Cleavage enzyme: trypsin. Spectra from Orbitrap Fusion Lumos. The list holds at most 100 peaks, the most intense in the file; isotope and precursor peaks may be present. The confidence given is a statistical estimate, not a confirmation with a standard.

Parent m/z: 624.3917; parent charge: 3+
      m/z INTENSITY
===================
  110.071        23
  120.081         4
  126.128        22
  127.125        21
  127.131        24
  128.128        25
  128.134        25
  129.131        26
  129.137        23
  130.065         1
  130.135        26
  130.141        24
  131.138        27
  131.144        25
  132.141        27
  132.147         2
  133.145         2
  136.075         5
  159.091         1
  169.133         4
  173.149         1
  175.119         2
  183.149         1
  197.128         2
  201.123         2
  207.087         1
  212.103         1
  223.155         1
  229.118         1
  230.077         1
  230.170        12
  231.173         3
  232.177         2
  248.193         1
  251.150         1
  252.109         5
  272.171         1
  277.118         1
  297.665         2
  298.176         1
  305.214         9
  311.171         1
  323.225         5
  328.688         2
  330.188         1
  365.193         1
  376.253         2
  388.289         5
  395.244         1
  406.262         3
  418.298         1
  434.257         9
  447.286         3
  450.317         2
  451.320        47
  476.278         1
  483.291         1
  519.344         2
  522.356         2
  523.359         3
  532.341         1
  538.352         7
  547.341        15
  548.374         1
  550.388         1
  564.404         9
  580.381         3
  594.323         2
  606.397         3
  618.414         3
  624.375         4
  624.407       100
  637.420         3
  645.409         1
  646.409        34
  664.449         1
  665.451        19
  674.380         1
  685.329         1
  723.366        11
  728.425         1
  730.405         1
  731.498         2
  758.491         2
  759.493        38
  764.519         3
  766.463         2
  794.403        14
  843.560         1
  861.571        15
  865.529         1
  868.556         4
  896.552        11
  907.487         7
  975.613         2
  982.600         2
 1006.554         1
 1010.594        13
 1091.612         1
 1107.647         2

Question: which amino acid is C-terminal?
Lysine (K)

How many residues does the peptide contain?
Peptide length = 11 residues.

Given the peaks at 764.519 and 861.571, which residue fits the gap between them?
The spacing comes out at 97.052. That corresponds to proline (P), residue mass 97.053.

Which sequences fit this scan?
[TMTpro]-ELVLHNPVTLK[TMTpro] (prob. 99%)

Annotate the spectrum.
110.071 = immonium H, 126.128 = reporter ion, 127.125 = reporter ion, 127.131 = reporter ion, 128.128 = reporter ion, 128.134 = reporter ion, 129.131 = reporter ion, 129.137 = reporter ion, 130.135 = reporter ion, 130.141 = reporter ion, 131.138 = reporter ion, 131.144 = reporter ion, 132.141 = reporter ion, 132.147 = reporter ion, 133.145 = reporter ion, 169.133 = PV-CO internal, 197.128 = PV internal, 201.123 = VT internal, 212.103 = NP internal, 223.155 = LH-CO internal, 251.150 = LH internal, 252.109 = HN internal, 298.176 = PVT internal, 305.214 = intact tag, 311.171 = NPV internal, 365.193 = LHN internal, 406.262 = a1, 434.257 = b1, 451.320 = y1, 519.344 = a2, 547.341 = b2, 564.404 = y2, 618.414 = a3, 646.409 = b3, 665.451 = y3, 731.498 = a4, 759.493 = b4, 764.519 = y4, 843.560 = y5-H2O, 861.571 = y5, 868.556 = a5, 896.552 = b5, 975.613 = y6, 982.600 = a6, 1010.594 = b6, 1107.647 = b7

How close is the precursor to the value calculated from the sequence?
Referenced to the computed m/z of 624.3918, the error is -0.2 ppm.

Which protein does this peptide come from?
Probable ATP-dependent RNA helicase DDX56 (Ddx56, Q9D0R4), residues 209 to 219.